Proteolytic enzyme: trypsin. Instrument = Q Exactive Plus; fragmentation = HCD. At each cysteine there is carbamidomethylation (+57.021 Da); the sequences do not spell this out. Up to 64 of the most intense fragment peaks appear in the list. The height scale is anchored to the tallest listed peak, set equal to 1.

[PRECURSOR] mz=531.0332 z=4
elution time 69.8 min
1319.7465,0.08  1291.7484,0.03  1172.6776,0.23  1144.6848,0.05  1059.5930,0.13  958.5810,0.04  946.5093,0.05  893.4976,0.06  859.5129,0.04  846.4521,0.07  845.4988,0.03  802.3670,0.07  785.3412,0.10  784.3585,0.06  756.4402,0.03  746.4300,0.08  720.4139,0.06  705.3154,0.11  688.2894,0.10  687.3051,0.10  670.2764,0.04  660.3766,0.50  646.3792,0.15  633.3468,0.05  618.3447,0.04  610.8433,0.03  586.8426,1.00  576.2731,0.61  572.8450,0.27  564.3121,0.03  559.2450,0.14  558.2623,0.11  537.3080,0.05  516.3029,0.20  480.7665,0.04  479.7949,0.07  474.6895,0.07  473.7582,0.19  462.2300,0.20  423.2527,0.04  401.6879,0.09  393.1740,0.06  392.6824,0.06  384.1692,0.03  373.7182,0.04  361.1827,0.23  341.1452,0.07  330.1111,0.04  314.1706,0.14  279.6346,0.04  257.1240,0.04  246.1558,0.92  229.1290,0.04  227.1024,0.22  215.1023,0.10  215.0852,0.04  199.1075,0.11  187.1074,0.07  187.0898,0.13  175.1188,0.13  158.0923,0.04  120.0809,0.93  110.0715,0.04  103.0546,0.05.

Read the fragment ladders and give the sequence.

The precursor ion (m/z 531.0332, charge 4+) has a neutral mass of 2120.104 Da.

We read the y series from the C-terminus, starting from water plus a proton (19.018):
y1 175.1188: +156.1010 = R
y2 246.1558: +71.0370 = A
y3 361.1827: +115.0269 = D
y4 462.2300: +101.0473 = T
y5 576.2731: +114.0431 = N
y6 705.3154: +129.0423 = E
y7 802.3670: +97.0516 = P
From the final y ion to the full peptide (MH+): 1318.74 = a gap, not read here

b series read N-terminus first; origin at a proton (1.007):
b2 215.1023: +214.0950 = a gap that fits D + V (order open)
b3 314.1706: +99.0683 = V
b5 564.3121: +250.1415 = a gap that fits H + L/I (order open)
b6 720.4139: +156.1018 = R
b8 946.5093: +226.0954 = a gap that fits E + P (order open)
b9 1059.5930: +113.0837 = L/I
b10 1172.6776: +113.0846 = L/I
b11 1319.7465: +147.0689 = F

Reading, N- to C-terminus: [214.0950 Da]V[250.1415 Da]R[226.0954 Da]LLFPENTDAR (unresolved stretches are given as masses). L = Leu or Ile.

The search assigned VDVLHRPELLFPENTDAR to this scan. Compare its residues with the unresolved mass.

Gap 214.0950 -> VD (214.095)
Gap 250.1415 -> LH (250.143)
Gap 226.0954 -> PE (226.095)
Peptide mass: 2120.101 Da (calculated).

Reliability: 99%
Fragment assignments:
ion	m/z
y(1)	175.1188
y(2)	246.1558
y(3)	361.1827
y(4)	462.2300
y(5)	576.2731
y(6)	705.3154
y(7)	802.3670
y(7)(2+)	401.6879
b(2)	215.1023
b(3)	314.1706
b(5)	564.3121
b(6)	720.4139
b(8)	946.5093
b(8)(2+)	473.7582
b(9)	1059.5930
b(10)	1172.6776
b(10)(2+)	586.8426
b(11)	1319.7465
b(11)(2+)	660.3766
y(1)-NH3	158.0923
y(2)-NH3	229.1290
y(5)-H2O	558.2623
y(5)-NH3	559.2450
y(5)-H2O(2+)	279.6346
y(6)-H2O	687.3051
y(6)-NH3	688.2894
y(7)-H2O	784.3585
y(7)-NH3	785.3412
y(7)-H2O(2+)	392.6824
y(7)-NH3(2+)	393.1740
a(2)	187.1074
a(10)	1144.6848
a(11)	1291.7484
int PE-CO	199.1075
int PE	227.1024
int PEN	341.1452
immonium H	110.0715
immonium F	120.0809